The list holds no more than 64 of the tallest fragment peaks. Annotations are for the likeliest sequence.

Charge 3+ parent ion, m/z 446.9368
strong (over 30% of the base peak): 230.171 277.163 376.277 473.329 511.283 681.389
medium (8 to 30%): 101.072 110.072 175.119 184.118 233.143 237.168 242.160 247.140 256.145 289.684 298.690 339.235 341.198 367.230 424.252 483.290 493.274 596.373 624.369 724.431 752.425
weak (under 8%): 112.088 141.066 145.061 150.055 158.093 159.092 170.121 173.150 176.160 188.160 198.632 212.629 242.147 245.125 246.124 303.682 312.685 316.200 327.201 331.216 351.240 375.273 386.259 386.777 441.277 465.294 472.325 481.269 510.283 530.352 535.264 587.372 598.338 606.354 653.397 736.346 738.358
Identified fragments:
y2 473.329
cleaved tag 230.171
y1 376.277
b3 511.283
b5 681.389
b3(2+) 256.145
y2(2+) 237.168
b3-18 493.274
b1 367.230
b4 624.369
a3 483.290
b2 424.252
b5(2+) 341.198
b3-18(2+) 247.140
b1(2+) 184.118
a4 596.373
a1 339.235
a6 724.431
imm H 110.072
b6 752.425
b4-18(2+) 303.682
b4(2+) 312.685
b2(2+) 212.629
a5 653.397
b4-18 606.354
int GS 145.061
y3 587.372
What it could be:
- (tmt)-HGSLGANPK(tmt) (prob. 99%)
Formula: C53[13C]8H101N15[15N]2O16
Theoretical neutral mass: 1337.7821 Da
Explained intensity: 73%
Protein match: Fructose-2,6-bisphosphatase TIGAR (Tigar, Q8BZA9)
Taxon: Mus musculus
Order taken from the database: none

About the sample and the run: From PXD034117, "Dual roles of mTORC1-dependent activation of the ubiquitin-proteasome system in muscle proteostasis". The sample was prepared from Mus musculus. Recorded for this sample: material: skeletal muscle. Proteolysis: trypsin. Instrument for these spectra: Q Exactive HF.